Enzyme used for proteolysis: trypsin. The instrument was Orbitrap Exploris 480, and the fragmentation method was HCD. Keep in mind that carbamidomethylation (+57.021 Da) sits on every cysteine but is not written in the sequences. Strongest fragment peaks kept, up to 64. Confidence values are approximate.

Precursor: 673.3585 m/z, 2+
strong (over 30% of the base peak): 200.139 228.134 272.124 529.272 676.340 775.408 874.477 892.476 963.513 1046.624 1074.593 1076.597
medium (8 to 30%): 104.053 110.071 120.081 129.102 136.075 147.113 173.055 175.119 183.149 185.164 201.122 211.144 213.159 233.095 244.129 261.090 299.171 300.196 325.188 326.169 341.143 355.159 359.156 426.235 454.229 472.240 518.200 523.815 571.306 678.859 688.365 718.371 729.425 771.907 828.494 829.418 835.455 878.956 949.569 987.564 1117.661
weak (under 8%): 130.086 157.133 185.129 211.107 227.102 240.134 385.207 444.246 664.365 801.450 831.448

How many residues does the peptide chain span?
Residue count: 13.

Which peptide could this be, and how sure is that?
DGVSLVVFPEGAR (firm)

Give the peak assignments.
[(175.12, "y1"), (529.27, "y5"), (676.34, "y6"), (775.41, "y7"), (874.48, "y8"), (987.56, "y9"), (1074.59, "y10"), (173.06, "b2"), (272.12, "b3"), (359.16, "b4"), (472.24, "b5"), (571.31, "b6"), (341.14, "b4-H2O"), (454.23, "b5-H2O"), (244.13, "a3"), (444.25, "a5"), (185.16, "int LV-CO"), (201.12, "int SL"), (213.16, "int LV"), (227.10, "int PE"), (355.16, "int PEGA"), (120.08, "immonium F")]
Probable co-eluting peptide: NLAPSGVTFVIVK/2 at m/z 672.90, with y1 147.11, b2 228.13, b3 299.17, y9 949.57, y10 1046.62, y11 1117.66